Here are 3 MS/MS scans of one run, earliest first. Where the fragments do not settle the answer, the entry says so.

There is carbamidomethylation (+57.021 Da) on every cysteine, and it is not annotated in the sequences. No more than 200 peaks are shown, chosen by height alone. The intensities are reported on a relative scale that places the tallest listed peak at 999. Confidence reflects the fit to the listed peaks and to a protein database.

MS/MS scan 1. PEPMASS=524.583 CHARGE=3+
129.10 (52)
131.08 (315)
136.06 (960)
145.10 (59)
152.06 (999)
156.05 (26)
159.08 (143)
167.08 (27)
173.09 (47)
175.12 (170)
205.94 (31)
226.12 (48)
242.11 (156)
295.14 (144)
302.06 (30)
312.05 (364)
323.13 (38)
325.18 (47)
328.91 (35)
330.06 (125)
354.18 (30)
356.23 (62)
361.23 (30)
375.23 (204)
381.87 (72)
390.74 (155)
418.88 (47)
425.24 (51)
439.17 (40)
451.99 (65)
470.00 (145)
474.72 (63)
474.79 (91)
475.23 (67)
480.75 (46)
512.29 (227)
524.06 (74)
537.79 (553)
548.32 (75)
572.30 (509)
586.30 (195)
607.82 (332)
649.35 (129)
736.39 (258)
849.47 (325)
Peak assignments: a2 = 131.08 | int AT-CO = 145.10 | b2 = 159.08 | int AT = 173.09 | y1 = 175.12 | int PQ = 226.12 | b3-H2O = 242.11 | y5(2+) = 325.18 | y3 = 375.23 | y7(2+) = 425.24 | y8-NH3(2+) = 480.75 | y4 = 512.29 | y9(2+) = 537.79 | y10-H3PO4(2+) = 572.30 | y11-H3PO4(2+) = 607.82 | y5 = 649.35 | y6 = 736.39 | y7 = 849.47
ID: SATAS[Phospho]PQLSHHSLR - high, 99%
Modified residues: phosphorylation on S5
Molecular formula: C62H103N22O24P
Organism: Homo sapiens

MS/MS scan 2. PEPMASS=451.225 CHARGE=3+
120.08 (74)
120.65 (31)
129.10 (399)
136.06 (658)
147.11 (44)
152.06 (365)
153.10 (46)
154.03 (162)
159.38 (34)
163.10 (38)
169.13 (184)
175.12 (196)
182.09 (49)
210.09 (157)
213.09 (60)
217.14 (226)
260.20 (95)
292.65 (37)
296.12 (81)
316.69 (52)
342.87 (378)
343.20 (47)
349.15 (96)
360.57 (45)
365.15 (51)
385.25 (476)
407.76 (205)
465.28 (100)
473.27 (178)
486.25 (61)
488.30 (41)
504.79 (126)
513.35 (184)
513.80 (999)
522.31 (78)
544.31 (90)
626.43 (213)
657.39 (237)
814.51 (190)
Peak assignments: y1 = 175.12 | y9(3+) = 342.87 | y9(3+) M+1 = 343.20 | y3 = 385.25 | y7(2+) = 407.76 | y8(2+) = 465.28 | y9-H2O(2+) = 504.79 | y4 = 513.35 | y9(2+) = 513.80 | y5 = 626.43 | y7 = 814.51
ID: GST[Phospho]PDSTLKPLR - medium, 65%; else GS[Phospho]TPDSTLKPLR - very low, 30%
Too few site-determining ions to place the modification firmly.
Organism: Homo sapiens

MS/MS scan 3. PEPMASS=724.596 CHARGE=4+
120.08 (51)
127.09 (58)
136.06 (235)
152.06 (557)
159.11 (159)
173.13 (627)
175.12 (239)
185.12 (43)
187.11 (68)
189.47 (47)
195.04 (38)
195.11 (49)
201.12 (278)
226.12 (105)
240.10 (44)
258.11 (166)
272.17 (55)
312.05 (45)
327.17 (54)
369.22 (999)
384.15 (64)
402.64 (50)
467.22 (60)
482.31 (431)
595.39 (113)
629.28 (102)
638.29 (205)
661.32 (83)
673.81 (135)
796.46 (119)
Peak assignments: int VS-CO = 159.11 | a2 = 173.13 | y1 = 175.12 | y3(2+) = 185.12 | int VS = 187.11 | int PP = 195.11 | b2 = 201.12 | y2 = 272.17 | y3 = 369.22 | y4 = 482.31 | y5 = 595.39 | y7 = 796.46
ID: TVSS[Phospho]PPTS[Phospho]PRPGSAATVSASTSNIIPPR - very low, 15%; else TVSS[Phospho]PPTSPRPGSAATVS[Phospho]ASTSNIIPPR - very low, 5%; else TVSS[Phospho]PPTSPRPGSAATVSAS[Phospho]TSNIIPPR - very low, 5%; else TVS[Phospho]S[Phospho]PPTSPRPGSAATVSASTSNIIPPR - very low, 5%
Too few site-determining ions to place the modification firmly.

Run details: The sample material stems from Homo sapiens. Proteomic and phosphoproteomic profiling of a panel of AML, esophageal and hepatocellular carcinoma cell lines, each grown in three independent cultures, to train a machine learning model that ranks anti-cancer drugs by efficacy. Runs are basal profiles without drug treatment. The sample: material: cancer cell line. The sample was digested using trypsin. Source instrument: Q Exactive Plus.